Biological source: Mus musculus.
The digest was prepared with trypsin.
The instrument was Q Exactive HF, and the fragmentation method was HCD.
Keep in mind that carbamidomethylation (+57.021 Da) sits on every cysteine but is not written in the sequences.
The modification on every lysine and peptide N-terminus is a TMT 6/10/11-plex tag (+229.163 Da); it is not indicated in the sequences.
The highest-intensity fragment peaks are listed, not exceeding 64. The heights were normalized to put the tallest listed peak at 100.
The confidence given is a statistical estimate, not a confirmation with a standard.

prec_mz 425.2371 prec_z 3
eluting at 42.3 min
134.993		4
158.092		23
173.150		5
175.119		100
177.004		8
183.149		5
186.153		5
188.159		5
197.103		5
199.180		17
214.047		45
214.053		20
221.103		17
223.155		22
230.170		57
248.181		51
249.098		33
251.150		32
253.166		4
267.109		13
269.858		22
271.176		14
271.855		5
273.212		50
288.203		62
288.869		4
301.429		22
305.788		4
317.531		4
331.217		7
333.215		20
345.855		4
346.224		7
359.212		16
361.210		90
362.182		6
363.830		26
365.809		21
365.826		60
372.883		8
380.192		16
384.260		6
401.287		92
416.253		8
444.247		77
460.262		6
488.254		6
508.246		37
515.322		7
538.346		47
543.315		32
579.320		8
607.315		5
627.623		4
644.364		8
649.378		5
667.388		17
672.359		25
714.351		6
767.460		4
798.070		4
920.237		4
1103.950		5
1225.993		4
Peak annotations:
mz,ion
175.119,y1
401.287,y3
361.210,b1
444.247,b2-CH4SO
288.203,y2
230.170,whole tag
538.346,y4
508.246,b2
543.315,b3-CH4SO
672.359,b4-CH4SO
158.092,y1-NH3
333.215,a1
667.388,y5
380.192,int EHL
271.176,y2-NH3
579.320,a3
362.182,int EHL-H2O
384.260,y3-NH3
649.378,y5-H2O
607.315,b3
Candidate: MM(ox)VEHLLR
Probability correct: 99%
Mods: oxidation on M2
Monoisotopic mass: 1272.6885 Da
Protein's organism: Mus musculus
Measured neutral mass: 1272.689 Da
Order not fixed by the main ion series: none